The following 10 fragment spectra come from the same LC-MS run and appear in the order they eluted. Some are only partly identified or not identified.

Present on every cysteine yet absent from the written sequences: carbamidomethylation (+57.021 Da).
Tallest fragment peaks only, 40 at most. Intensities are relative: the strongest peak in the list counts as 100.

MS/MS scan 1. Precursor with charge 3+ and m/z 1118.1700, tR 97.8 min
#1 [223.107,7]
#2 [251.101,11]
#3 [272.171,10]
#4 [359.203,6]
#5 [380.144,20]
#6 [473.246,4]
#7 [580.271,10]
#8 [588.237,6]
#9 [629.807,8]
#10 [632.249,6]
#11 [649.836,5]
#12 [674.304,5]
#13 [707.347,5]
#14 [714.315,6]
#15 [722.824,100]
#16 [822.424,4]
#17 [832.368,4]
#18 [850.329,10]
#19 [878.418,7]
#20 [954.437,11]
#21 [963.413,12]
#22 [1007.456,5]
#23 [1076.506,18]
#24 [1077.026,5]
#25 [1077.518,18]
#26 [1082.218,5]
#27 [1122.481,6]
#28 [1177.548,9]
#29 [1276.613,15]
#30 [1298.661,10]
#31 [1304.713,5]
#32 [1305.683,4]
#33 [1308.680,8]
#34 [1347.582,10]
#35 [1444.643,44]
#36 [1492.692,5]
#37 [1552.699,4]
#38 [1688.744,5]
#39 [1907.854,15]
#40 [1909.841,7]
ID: RDNSDFDLLTVSETANEPPQDEGNSFNSPR selected as M+1
Chance of being right: 90%
Could also be: nothing close
Cleavages seen: 16 of 29
Source protein: Eukaryotic translation initiation factor 3 subunit D (EIF3D, O15371)
Neutral mass: 3351.488 Da (M+1 peak)
Residues whose order the peaks leave open: R1-D5, F6-D7, S12-E13, T14-E17, P19-Q20, G23-N24, S25-F26, P29-R30
Peak assignments: 272.17: y2 | 359.20: y3 | 473.25: y4 | 707.35: y6 | 878.42: y8 | 1007.46: y9 | 1122.48: y10 | 1347.58: y12 | 674.30: y12++ | 1444.64: y13 | 722.82: y13++ | 588.24: b5 | 850.33: b7 | 963.41: b8 | 1076.51: b9 | 1177.55: b10 | 1276.61: b11 | 1492.69: b13 | 1907.85: b17 | 954.44: b17++ | 714.32: y13-NH3++ | 580.27: b10-H2O++ | 629.81: b11-H2O++ | 1077.52: b9 M+1

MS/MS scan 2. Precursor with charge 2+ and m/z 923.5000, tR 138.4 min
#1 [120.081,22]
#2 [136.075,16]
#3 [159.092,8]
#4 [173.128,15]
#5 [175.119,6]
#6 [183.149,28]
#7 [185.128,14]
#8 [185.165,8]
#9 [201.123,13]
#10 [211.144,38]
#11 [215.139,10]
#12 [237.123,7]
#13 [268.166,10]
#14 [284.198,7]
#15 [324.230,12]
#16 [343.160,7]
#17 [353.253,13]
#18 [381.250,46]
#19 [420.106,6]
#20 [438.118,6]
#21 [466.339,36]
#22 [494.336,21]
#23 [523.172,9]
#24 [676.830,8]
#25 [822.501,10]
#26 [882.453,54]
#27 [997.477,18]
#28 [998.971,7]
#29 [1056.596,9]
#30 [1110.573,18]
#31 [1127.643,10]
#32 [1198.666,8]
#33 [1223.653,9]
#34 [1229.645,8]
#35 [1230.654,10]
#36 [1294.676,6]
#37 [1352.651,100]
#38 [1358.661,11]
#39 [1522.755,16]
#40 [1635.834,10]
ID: PLLGLPSYMLQSEELR
Chance of being right: 90%
Could also be: nothing close
Cleavages seen: 5 of 15
Source protein: Dynamin-binding protein (DNMBP, Q6XZF7)
Neutral mass: 1844.985 Da
Residues whose order the peaks leave open: P1-L2, P6-L15
Peak assignments: 175.12: y1 | 1352.65: y11 | 676.83: y11++ | 1522.76: y13 | 1635.83: y14 | 211.14: b2 | 324.23: b3 | 381.25: b4 | 494.34: b5 | 183.15: a2 | 353.25: a4 | 466.34: a5 | 268.17: internal GLP | 284.20: internal LLG | 136.08: immonium Y

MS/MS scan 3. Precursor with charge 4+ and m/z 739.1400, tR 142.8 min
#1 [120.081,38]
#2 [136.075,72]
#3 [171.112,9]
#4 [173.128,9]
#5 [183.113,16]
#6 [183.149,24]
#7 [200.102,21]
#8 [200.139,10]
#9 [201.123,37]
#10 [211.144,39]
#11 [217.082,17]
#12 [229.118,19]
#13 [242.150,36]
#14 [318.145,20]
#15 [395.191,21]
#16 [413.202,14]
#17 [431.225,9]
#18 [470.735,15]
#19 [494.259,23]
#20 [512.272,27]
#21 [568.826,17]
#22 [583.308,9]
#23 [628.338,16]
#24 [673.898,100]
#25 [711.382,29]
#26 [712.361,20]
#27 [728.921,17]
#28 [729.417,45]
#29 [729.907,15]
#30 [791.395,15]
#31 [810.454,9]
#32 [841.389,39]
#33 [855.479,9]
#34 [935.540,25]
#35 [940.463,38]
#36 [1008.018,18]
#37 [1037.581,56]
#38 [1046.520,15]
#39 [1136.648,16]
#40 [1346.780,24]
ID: EVTTVLQADSAEYAQPLVGGIVGTLHQR selected as M+1
Chance of being right: 50%
Could also be: EVTTVLQADSAEYAQ(deam)PLVGGIVGTLHQR (confidence 5%); other (confidence 45%)
Neutral mass: 2952.531 Da (M+1 peak)
Peak assignments (first sequence): 711.38: y6 | 810.45: y7 | 1037.58: y10 | 1136.65: y11 | 568.83: y11++ | 1346.78: y13 | 673.90: y13++ | 229.12: b2 | 728.92: y14-H2O++ | 729.42: y14-NH3++ | 413.20: b4-H2O | 512.27: b5-H2O | 940.46: b9-NH3 | 201.12: a2 | 171.11: internal GI | 183.15: internal PL-CO | 200.10: internal QA | 211.14: internal PL | 242.15: internal LQ | 136.08: immonium Y

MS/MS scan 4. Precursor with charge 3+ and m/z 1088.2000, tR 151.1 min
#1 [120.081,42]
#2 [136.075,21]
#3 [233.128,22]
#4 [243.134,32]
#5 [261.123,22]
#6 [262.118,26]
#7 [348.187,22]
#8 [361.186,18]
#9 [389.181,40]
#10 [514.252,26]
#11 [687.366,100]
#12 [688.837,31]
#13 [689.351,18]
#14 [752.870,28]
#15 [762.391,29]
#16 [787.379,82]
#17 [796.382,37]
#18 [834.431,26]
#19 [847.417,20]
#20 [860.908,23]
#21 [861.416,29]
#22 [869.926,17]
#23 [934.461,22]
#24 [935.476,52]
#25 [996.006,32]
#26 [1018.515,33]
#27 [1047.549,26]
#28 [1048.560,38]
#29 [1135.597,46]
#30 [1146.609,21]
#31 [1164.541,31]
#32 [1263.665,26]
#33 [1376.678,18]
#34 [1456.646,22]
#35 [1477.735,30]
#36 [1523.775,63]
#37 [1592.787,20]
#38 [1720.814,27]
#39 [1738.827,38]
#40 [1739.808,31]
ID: FNVLHWHIVDDQSFPYQSITFPELSNK selected as M+1
Chance of being right: 90%
Could also be: nothing close
Cleavages seen: 16 of 26
Source protein: Beta-hexosaminidase subunit beta (HEXB, P07686)
Neutral mass: 3261.578 Da (M+1 peak)
Residues whose order the peaks leave open: F1-N2, L4-H7, P15-Y16, P22-L24, S25-K27
Peak assignments: 348.19: y3 | 687.37: y6 | 834.43: y7 | 935.48: y8 | 1048.56: y9 | 1135.60: y10 | 1263.67: y11 | 1523.78: y13 | 762.39: y13++ | 262.12: b2 | 361.19: b3 | 934.46: b7 | 1047.55: b8 | 1146.61: b9 | 1376.68: b11 | 688.84: b11++ | 752.87: b12++ | 796.38: b13++ | 1738.83: b14 | 869.93: b14++ | 787.38: b13-H2O++ | 1720.81: b14-H2O | 860.91: b14-H2O++ | 861.42: b14-NH3++ | 233.13: internal PY-CO | 243.13: internal EL | 261.12: internal PY | 389.18: internal PYQ | 120.08: immonium F | 136.08: immonium Y

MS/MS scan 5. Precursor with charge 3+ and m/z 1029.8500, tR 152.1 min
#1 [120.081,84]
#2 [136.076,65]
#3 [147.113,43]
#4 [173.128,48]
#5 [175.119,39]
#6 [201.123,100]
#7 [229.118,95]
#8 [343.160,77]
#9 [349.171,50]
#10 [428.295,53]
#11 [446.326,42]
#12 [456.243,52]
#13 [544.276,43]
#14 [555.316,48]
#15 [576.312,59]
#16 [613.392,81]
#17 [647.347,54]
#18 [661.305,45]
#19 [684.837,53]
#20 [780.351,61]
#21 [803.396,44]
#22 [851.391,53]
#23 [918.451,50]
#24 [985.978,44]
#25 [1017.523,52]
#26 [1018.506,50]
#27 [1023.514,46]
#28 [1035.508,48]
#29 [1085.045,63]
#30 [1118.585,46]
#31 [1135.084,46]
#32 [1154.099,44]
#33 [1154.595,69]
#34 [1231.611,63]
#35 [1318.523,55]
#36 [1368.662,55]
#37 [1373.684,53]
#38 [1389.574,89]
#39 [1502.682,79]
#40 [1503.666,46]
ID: DLIDEGHAATQLVNQLHDVVVENNLSDK selected as M+1
Chance of being right: 90%
Could also be: nothing close
Cleavages seen: 11 of 27
Source protein: Replication factor C subunit 4 (RFC4, P35249)
Neutral mass: 3086.528 Da (M+1 peak)
Residues whose order the peaks leave open: D1-L2, I3-H7, A9-Q15, V21-L25, S26-D27
Peak assignments: 147.11: y1 | 349.17: y3 | 918.45: y8 | 1017.52: y9 | 1231.61: y11 | 1368.66: y12 | 684.84: y12++ | 1118.59: y20++ | 1154.10: y21++ | 229.12: b2 | 780.35: b7 | 851.39: b8 | 803.40: b15++ | 985.98: b18++ | 1035.51: b19++ | 1085.05: b20++ | 201.12: a2 | 1023.51: precursor-H2O+++ | 343.16: internal VEN | 1154.60: y21++ M+1

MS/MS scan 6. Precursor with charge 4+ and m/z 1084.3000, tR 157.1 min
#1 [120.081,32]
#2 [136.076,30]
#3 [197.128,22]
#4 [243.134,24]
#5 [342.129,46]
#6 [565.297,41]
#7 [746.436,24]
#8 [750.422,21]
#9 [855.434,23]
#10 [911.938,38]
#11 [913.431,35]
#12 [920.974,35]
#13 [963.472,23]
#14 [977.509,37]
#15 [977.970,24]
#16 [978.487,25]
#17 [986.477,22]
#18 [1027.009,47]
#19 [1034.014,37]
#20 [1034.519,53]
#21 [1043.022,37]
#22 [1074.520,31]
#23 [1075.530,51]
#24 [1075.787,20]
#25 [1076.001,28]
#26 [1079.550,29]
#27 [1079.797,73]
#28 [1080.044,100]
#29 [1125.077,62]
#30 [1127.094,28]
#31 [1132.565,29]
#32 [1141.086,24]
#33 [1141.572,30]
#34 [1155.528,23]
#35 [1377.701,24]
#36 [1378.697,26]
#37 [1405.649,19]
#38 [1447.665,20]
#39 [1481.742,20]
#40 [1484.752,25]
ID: EPILNIHDLTQIHSDMNLPVPDPILLTNSHDGLDGPTYK selected as M+1
Chance of being right: 60%
Could also be: other (confidence 40%)
Neutral mass: 4333.171 Da (M+1 peak)
Peak assignments: 565.30: y5 | 920.97: y17++ | 978.49: y18++ | 1027.01: y19++ | 1125.08: y21++ | 986.48: b17++ | 1043.02: b18++ | 1141.09: b20++ | 855.43: b15-NH3++ | 977.97: b17-NH3++ | 1034.01: b18-H2O++ | 1034.52: b18-NH3++ | 1132.57: b20-NH3++ | 1079.55: precursor-H2O++++ | 1079.80: precursor-NH3++++ | 197.13: internal PV | 136.08: immonium Y | 1080.04: precursor-NH3++++ M+1

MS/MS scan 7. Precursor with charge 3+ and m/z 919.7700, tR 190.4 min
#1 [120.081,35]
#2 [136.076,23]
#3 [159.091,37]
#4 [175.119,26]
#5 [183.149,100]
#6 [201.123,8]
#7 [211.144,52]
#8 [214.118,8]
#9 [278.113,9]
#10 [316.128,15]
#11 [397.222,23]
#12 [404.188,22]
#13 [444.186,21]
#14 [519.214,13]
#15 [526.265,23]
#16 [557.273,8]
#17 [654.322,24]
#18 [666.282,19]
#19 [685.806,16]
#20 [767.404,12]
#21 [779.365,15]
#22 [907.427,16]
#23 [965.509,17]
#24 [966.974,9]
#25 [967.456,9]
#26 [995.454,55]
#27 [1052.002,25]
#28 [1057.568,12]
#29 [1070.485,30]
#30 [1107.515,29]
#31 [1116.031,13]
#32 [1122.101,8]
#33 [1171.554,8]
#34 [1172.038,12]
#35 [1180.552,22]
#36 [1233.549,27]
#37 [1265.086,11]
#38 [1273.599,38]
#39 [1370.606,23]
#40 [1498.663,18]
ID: PIWEQIGSSFIQHYYQLFDNDR selected as M+1
Chance of being right: 90%
Could also be: nothing close
Cleavages seen: 15 of 21
Source protein: Nuclear transport factor 2 (NUTF2, P61970)
Neutral mass: 2756.288 Da (M+1 peak)
Residues whose order the peaks leave open: P1-I2, G7-I11, N20-D21
Peak assignments: 175.12: y1 | 404.19: y3 | 519.21: y4 | 666.28: y5 | 779.37: y6 | 907.43: y7 | 1070.49: y8 | 1233.55: y9 | 1370.61: y10 | 685.81: y10++ | 1498.66: y11 | 995.45: y16++ | 1052.00: y17++ | 1116.03: y18++ | 1180.55: y19++ | 1273.60: y20++ | 211.14: b2 | 397.22: b3 | 526.27: b4 | 654.32: b5 | 767.40: b6 | 1107.52: y18-NH3++ | 1171.55: y19-H2O++ | 1172.04: y19-NH3++ | 1265.09: y20-NH3++ | 183.15: a2 | 316.13: internal WE | 444.19: internal WEQ | 557.27: internal IWEQ | 120.08: immonium F | 136.08: immonium Y | 159.09: immonium W

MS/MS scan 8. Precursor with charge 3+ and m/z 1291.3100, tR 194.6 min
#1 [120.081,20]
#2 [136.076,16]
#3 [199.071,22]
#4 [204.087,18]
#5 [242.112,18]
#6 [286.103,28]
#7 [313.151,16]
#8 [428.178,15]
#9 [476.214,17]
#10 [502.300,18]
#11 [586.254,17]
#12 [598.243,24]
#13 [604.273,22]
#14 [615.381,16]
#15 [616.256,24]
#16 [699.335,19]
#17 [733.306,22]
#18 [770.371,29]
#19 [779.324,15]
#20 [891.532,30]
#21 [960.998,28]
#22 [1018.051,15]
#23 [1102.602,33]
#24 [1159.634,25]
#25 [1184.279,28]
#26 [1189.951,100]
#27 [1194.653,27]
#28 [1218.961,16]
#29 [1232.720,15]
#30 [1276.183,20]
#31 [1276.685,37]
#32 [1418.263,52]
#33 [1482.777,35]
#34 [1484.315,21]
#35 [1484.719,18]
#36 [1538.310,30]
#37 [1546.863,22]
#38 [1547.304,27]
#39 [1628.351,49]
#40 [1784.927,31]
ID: DTSPGSAYQEGGGLYALGLIHANHGGDIIDYLLNQLK selected as M+1
Chance of being right: 50%
Could also be: DTSPGSAYQ(deam)EGGGLYALGLIHANHGGDIIDYLLNQLK (confidence 40%)
The 1 Da shift has two readings: isotope or deamidation.
Source protein: 26S proteasome non-ATPase regulatory subunit 1 (PSMD1, Q99460)
Neutral mass: 3870.908 Da (M+1 peak)
Peak assignments (first sequence): 502.30: y4 | 615.38: y5 | 891.53: y7 | 1232.72: y10 | 961.00: y17++ | 1102.60: y20++ | 1194.65: y22++ | 1276.18: y23++ | 1418.26: y27++ | 1482.78: y28++ | 1628.35: y30++ | 1189.95: y34+++ | 1218.96: y35+++ | 616.26: b7 | 779.32: b8 | 1538.31: y29-NH3++ | 199.07: b2-H2O | 286.10: b3-H2O | 598.24: b7-H2O | 242.11: internal SPG | 313.15: internal PGSA | 476.21: internal PGSAY | 604.27: internal PGSAYQ | 136.08: immonium Y | 1276.69: y23++ M+1

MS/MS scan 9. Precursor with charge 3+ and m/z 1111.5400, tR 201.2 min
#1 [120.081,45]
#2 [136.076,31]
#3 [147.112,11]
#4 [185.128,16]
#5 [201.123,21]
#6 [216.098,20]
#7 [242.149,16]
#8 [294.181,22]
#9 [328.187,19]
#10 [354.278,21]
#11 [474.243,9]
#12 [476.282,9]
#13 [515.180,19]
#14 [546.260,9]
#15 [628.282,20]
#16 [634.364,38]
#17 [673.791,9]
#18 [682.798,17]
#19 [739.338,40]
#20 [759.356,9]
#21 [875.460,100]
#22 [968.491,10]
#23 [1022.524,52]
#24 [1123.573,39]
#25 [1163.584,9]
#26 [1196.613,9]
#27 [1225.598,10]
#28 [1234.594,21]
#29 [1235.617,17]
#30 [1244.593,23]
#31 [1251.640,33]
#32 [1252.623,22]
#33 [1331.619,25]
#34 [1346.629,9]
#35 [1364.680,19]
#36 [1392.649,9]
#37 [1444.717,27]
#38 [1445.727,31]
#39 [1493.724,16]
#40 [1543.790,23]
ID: SQTESIQQDYTTILSCLIQTFPNQLEFK
Chance of being right: 90%
Could also be: nothing close
Cleavages seen: 7 of 27
Source protein: Small subunit processome component 20 homolog (UTP20, O75691)
Neutral mass: 3331.598 Da
Residues whose order the peaks leave open: S1-Q2, T3-I18, P22-E26
Peak assignments: 147.11: y1 | 294.18: y2 | 875.46: y7 | 1022.52: y8 | 1123.57: y9 | 1251.64: y10 | 216.10: b2 | 1234.59: y10-NH3 | 201.12: internal SI | 242.15: internal IQ | 120.08: immonium F | 136.08: immonium Y

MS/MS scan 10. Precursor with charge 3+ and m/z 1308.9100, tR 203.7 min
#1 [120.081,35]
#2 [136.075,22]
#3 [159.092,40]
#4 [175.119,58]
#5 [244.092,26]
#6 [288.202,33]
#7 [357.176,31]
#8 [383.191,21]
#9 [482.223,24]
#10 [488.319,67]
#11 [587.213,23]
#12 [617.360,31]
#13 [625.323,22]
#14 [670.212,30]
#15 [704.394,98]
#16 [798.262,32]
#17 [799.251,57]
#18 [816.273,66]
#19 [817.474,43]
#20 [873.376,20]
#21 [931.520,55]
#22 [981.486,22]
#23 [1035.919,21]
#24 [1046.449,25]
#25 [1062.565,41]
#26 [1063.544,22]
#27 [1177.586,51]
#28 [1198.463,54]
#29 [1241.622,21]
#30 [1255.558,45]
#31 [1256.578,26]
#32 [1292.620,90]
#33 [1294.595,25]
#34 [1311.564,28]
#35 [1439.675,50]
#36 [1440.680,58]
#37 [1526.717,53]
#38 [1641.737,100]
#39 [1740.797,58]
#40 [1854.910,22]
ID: DNGPDGMEPEGVIESNWNEIVDSFDDMNLSESLLR selected as M+1
Chance of being right: 80%
Could also be: other (confidence 20%)
Neutral mass: 3923.708 Da (M+1 peak)
Peak assignments: 175.12: y1 | 288.20: y2 | 488.32: y4 | 617.36: y5 | 704.39: y6 | 817.47: y7 | 931.52: y8 | 1062.57: y9 | 1177.59: y10 | 1292.62: y11 | 1439.68: y12 | 1526.72: y13 | 1641.74: y14 | 1740.80: y15 | 816.27: b8 | 1198.46: b12 | 1311.56: b13 | 670.21: b7-NH3 | 798.26: b8-H2O | 799.25: b8-NH3 | 244.09: internal NE | 357.18: internal NEI | 383.19: internal PEGV | 625.32: internal PEGVIE | 120.08: immonium F | 159.09: immonium W | 1440.68: y12 M+1

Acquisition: Sample origin: Homo sapiens. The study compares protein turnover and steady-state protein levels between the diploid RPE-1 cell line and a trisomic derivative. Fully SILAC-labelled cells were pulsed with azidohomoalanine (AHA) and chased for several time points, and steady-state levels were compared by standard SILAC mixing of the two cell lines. The sample: material: cells. The protein sample was treated with trypsin for digestion. Note that fragmentation was by HCD.